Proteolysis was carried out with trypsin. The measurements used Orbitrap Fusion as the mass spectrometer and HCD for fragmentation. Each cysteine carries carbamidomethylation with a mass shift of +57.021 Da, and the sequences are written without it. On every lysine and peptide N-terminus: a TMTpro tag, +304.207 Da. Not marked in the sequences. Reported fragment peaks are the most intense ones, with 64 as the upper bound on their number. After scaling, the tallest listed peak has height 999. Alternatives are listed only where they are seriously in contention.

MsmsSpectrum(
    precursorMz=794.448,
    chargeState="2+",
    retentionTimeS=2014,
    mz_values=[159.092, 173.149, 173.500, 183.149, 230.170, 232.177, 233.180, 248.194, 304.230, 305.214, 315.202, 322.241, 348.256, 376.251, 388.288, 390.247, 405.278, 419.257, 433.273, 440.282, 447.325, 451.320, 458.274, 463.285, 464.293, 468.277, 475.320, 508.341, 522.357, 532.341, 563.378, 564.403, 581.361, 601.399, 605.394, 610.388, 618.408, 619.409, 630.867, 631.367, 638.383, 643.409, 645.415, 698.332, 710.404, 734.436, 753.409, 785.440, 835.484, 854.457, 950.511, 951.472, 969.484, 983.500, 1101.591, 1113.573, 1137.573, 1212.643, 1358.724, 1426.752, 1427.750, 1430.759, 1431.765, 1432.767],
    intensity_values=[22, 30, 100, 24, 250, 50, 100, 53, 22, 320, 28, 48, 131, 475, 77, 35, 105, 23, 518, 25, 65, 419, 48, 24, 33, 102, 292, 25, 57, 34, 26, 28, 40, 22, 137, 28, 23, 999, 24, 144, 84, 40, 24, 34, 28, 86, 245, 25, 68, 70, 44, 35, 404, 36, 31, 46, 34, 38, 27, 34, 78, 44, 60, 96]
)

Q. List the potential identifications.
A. {"AVYDTDPAK": "99%"}

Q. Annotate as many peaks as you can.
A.
ion	m/z
intact tag	305.214
a1	348.256
b1	376.251
a2	447.325
y1	451.320
b2	475.320
y2	522.357
y3-H2O	601.399
a3	610.388
y3	619.409
b3	638.383
y4	734.436
b4	753.409
p-H2O^2+	785.440
y5	835.484
b5	854.457
y6	950.511
b6-H2O	951.472
b6	969.484
y7	1113.573
b8	1137.573
y8	1212.643

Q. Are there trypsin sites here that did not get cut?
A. None.